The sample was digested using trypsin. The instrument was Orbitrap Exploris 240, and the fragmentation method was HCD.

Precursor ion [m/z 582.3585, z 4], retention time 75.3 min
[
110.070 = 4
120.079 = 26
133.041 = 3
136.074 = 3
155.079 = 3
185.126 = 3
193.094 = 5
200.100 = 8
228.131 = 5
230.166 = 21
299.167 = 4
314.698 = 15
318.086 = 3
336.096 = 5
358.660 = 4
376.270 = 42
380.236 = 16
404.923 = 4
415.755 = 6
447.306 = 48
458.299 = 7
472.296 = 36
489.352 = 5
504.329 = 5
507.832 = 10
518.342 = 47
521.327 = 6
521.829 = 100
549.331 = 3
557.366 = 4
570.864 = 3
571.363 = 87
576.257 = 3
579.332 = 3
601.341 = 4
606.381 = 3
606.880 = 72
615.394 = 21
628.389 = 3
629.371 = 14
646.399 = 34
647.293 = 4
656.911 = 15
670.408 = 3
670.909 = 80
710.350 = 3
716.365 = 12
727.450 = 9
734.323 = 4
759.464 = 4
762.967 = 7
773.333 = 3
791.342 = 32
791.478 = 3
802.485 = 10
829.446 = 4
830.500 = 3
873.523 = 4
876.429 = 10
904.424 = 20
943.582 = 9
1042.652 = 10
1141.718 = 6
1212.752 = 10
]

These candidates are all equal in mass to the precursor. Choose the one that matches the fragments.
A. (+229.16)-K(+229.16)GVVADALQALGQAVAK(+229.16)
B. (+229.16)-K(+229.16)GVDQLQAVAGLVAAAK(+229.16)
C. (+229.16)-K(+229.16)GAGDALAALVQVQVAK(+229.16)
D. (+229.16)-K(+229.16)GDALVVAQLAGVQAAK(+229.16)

D fits best. Ion matches (b and y): 9 for A, 3 for B, 4 for C and 22 for D.

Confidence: 99%
Ion assignments:
internal-AL 185.126
internal-AQ 200.100
internal-VQ 228.131
tag ion 230.166
internal-VAQ 299.167
y1 376.270
b3++ 380.236
b4++ 415.755
y2 447.306
b5++ 472.296
y3 518.342
b6++ 521.829
b7++ 571.363
b8++ 606.880
y4-H2O 628.389
y4-NH3 629.371
y4 646.399
b9++ 670.909
b10++ 727.450
b3 759.464
b11++ 762.967
b12++ 791.478
y6 802.485
b4 830.500
y7 873.523
b5 943.582
b6 1042.652
b7 1141.718
b8 1212.752